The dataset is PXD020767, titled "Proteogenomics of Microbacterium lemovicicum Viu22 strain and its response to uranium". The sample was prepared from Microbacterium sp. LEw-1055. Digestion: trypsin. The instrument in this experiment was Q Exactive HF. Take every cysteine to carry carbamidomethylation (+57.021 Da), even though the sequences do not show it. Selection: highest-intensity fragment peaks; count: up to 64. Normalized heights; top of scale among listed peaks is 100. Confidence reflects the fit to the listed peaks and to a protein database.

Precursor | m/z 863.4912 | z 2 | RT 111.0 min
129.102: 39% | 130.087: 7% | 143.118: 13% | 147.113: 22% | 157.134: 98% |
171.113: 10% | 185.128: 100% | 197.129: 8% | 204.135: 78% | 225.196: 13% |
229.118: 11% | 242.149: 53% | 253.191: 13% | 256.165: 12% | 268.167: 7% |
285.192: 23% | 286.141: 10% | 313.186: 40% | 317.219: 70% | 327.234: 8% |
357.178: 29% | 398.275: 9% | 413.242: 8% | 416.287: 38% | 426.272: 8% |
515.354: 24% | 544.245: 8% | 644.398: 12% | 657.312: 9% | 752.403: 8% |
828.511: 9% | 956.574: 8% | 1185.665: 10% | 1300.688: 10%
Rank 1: ALAGLDTQQALEVVLGK - very strong, 99%
Theoretical neutral mass: 1724.9672 Da
Precursor error: +0.3 ppm
Matched intensity: 90%
Measured neutral mass: 1724.968 Da
Residues whose order the peaks leave open: A1-L2, D6-Q8, A10-L11
Peaks accounted for:
129.102: 39% = y1-H2O | 130.087: 7% = y1-NH3 | 143.118: 13% = internal GL-CO | 147.113: 22% = y1 | 157.134: 98% = a2 |
171.113: 10% = internal GL | 185.128: 100% = b2 | 197.129: 8% = ? | 204.135: 78% = y2 | 225.196: 13% = ? |
229.118: 11% = internal LD | 242.149: 53% = internal LAG | 253.191: 13% = ? | 256.165: 12% = b3 | 268.167: 7% = ? |
285.192: 23% = a4 | 286.141: 10% = internal GLD | 313.186: 40% = b4 | 317.219: 70% = y3 | 327.234: 8% = ? |
357.178: 29% = internal AGLD | 398.275: 9% = y4-H2O | 413.242: 8% = internal ALEV | 416.287: 38% = y4 | 426.272: 8% = b5 |
515.354: 24% = y5 | 544.245: 8% = ? | 644.398: 12% = y6 | 657.312: 9% = ? | 752.403: 8% = b8-H2O |
828.511: 9% = y8 | 956.574: 8% = y9 | 1185.665: 10% = ? | 1300.688: 10% = ?